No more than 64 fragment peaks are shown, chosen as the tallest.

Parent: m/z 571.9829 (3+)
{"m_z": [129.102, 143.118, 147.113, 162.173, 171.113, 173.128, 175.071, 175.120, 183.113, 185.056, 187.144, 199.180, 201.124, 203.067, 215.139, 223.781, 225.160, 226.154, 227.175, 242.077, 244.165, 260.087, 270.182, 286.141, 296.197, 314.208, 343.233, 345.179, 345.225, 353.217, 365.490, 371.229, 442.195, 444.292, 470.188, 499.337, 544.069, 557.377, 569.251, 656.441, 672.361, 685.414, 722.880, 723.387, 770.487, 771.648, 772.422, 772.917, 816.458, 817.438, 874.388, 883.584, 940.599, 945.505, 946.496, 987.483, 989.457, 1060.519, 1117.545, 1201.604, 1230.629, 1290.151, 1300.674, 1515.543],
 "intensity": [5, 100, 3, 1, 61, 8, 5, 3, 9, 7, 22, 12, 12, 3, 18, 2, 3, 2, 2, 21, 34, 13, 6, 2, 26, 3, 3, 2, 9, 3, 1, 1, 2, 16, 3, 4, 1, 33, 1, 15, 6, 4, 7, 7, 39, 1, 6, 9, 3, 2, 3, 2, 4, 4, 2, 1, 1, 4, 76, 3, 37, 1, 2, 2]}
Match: AVVTLIGDEMWRVPK
Posterior probability: 99%
Mods: none | Chemical formula: C78H128N20O21S | Theoretical neutral mass: 1712.9284 Da | Matched intensity: 71% | Bonds covered: 13 of 14 | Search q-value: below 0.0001 | Protein: Putative aspartokinase (NVIE_021110, A0A060HLL3) | Location: 405-419 | Neutral mass: 1712.927 Da | Order taken from the database: A1-V2
What each peak is:
* 143.12 = a2
* 1117.55 = y9
* 171.11 = b2
* 1230.63 = y10
* 244.17 = y2
* 296.20 = VTL-18 internal
* 187.14 = TL-28 internal
* 215.14 = TL internal
* 201.12 = VT internal
* 199.18 = LI-28 internal
* 772.92 = y13^2+ 13C
* 183.11 = VT-18 internal
* 173.13 = VT-28 internal
* 723.39 = y12^2+ 13C
* 722.88 = y12^2+
* 270.18 = b3
* 772.42 = y13^2+
* 672.36 = y11^2+
* 129.10 = y1-18
* 1060.52 = y8
* 945.51 = y7
* 499.34 = y4
* 685.41 = y5
* 816.46 = y6
* 314.21 = VTL internal
* 343.23 = y3
* 147.11 = y1
* 353.22 = b4-18
* 286.14 = IGD internal
* 227.18 = LI internal
* 226.15 = y2-18
* 371.23 = b4

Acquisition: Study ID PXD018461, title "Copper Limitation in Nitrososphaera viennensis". The sample was obtained from Nitrososphaera viennensis EN76. Sample conditions: strain: EN76; material: cells; treatment: copper limitation (TETA chelator); time: 13 days; extract: TRIzol protein extract. Proteins were cut into peptides with trypsin. Spectra were acquired on Q Exactive Plus. Charge deconvolution was applied to those fragments whose charge was readable.